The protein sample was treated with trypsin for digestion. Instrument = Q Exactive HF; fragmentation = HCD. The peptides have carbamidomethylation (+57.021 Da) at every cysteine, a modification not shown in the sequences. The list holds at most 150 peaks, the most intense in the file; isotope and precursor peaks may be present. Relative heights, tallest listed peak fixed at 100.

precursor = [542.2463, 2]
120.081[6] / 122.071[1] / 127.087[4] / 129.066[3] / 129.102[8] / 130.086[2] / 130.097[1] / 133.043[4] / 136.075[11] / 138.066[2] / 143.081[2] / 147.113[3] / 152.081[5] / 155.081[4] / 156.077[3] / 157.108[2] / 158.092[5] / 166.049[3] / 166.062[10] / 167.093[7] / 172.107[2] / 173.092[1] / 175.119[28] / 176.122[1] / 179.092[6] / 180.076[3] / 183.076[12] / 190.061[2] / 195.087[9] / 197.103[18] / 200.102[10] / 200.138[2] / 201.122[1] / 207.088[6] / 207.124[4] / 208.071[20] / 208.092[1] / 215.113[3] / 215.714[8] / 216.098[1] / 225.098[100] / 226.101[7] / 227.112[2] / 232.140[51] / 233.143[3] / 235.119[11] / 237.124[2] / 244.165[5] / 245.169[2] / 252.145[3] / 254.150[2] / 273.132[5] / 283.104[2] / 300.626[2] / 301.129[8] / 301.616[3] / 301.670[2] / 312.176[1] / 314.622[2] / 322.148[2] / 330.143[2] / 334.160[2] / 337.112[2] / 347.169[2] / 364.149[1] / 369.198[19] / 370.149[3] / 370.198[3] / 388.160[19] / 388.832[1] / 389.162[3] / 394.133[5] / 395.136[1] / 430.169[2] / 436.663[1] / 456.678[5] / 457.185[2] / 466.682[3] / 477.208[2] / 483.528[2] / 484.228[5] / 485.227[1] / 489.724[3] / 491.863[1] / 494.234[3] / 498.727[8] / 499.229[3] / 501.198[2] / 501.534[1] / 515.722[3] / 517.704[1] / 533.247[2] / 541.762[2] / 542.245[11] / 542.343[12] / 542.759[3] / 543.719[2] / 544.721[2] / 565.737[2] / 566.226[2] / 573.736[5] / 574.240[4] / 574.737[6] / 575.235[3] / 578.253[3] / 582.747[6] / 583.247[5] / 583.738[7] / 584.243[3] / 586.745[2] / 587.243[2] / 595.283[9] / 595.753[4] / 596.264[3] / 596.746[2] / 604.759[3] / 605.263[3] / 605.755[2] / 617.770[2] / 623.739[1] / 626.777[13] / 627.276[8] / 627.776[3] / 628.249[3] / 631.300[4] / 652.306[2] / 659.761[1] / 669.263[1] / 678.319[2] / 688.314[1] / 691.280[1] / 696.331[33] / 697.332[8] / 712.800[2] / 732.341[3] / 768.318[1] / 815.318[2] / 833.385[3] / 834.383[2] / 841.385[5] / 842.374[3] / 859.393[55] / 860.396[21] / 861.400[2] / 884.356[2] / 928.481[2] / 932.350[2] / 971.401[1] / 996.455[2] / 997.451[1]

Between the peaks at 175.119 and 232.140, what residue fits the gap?
The match is glycine (G): gap 57.021, residue mass 57.021.

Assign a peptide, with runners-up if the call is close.
SHYTTFDGR
Posterior probability: 99%

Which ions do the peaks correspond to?
imm. F 120.081; imm. Y 136.075; y1-H2O 157.108; y1-NH3 158.092; y1 175.119; y1 M+1 176.122; a2 197.103; b2-H2O 207.088; b2-H2O M+1 208.092; y2-NH3 215.113; b2 225.098; b2 M+1 226.101; y2 232.140; y2 M+1 233.143; internal HY-CO 273.132; internal HY 301.129; y3-NH3 330.143; y3 347.169; internal TFD 364.149; b3-H2O 370.149; b3 388.160; b3 M+1 389.162; y4-NH3 477.208; y8-H2O(2+) 489.724; y4 494.234; y8(2+) 498.727; y8(2+) M+1 499.229; p(2+) 542.245; y5-NH3 578.253; y5 595.283; y6-H2O 678.319; y6 696.331; y6 M+1 697.332; y7-H2O 841.385; y7-NH3 842.374; y7 859.393; y7 M+1 860.396; y7 M+2 861.400; y8 996.455; y8 M+1 997.451

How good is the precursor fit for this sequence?
m/z (calc) = 542.2463; error = -0.1 ppm.

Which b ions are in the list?
b2 and b3.

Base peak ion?
mz=225.098; ion=b2; description=the first 2 residues (SH), charge 1+